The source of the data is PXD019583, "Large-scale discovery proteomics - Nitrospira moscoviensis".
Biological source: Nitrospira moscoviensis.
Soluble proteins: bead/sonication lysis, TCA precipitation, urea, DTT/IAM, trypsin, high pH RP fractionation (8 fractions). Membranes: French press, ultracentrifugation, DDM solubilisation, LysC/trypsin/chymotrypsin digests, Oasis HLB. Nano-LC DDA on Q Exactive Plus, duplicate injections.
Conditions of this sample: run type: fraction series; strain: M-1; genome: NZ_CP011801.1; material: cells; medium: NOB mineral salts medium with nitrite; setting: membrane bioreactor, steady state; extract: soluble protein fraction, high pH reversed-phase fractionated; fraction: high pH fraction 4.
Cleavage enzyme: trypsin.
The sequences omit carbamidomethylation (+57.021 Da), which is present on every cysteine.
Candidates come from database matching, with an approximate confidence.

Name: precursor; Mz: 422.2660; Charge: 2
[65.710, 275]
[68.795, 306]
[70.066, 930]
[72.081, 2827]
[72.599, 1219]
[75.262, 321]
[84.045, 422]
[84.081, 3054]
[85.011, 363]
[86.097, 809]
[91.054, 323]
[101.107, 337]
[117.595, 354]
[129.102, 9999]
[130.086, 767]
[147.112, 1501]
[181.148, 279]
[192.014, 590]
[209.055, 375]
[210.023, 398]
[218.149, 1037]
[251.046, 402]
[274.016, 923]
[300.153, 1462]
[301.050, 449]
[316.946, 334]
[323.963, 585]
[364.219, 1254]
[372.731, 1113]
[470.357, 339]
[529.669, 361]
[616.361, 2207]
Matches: {"KVGDAILK": "high, 90%"}
Mods: none | Calculated mass: 842.5226 Da | Error: -6.0 ppm | Backbone bonds with an ion: 2 of 7 | Protein: Negative regulator of flagellin synthesis (flgM, A0A0K2GCB3) | Position in protein: 86-93 | Species: Nitrospira moscoviensis | Neutral mass: 842.517 Da | Order not fixed by the main ion series: K1-V2, G3-L7
Identified fragments:
- 72.081: immonium V
- 84.081: immonium K-NH3
- 86.097: immonium L/I
- 101.107: a1
- 129.102: y1-H2O
- 130.086: y1-NH3
- 147.112: y1
- 300.153: DAI internal
- 616.361: y6